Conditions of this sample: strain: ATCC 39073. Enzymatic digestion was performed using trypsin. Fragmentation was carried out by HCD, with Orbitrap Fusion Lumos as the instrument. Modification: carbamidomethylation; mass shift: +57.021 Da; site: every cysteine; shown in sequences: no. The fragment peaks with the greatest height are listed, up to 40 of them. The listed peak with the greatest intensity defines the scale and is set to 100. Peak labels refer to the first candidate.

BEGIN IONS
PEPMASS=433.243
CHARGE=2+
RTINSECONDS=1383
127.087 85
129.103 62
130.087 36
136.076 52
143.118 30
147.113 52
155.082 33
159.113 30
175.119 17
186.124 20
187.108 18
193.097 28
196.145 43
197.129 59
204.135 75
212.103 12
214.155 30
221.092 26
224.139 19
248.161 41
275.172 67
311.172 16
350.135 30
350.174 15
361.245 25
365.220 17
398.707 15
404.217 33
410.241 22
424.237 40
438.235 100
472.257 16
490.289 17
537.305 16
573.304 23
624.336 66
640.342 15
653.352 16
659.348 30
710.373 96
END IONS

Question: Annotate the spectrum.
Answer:
  147.11 y1
  204.14 y2
  275.17 y3
  438.24 y4
  537.31 y5
  624.34 y6
  129.10 y1-18
  130.09 y1-17
  186.12 y2-18
  187.11 y2-17
  224.14 b2-18
  311.17 b3-18
  410.24 b4-18
  573.30 b5-18
  214.16 a2
  424.24 p-18^2
  350.17 internal-SVY
  136.08 Y immonium

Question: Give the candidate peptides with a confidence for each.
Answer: QLSVYAGK (0.99)

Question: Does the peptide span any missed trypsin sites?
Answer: None.

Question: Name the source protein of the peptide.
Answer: Metalloprotease TldD (Moth_1542, Q2RI88), residues 259 to 266; number of other genes with the same peptide: 1.

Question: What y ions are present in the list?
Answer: y1, y2, y3, y4, y5 and y6.

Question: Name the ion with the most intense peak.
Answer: The annotation at m/z 438.235 is y4, which stands for the last 4 residues (YAGK), charge 1+.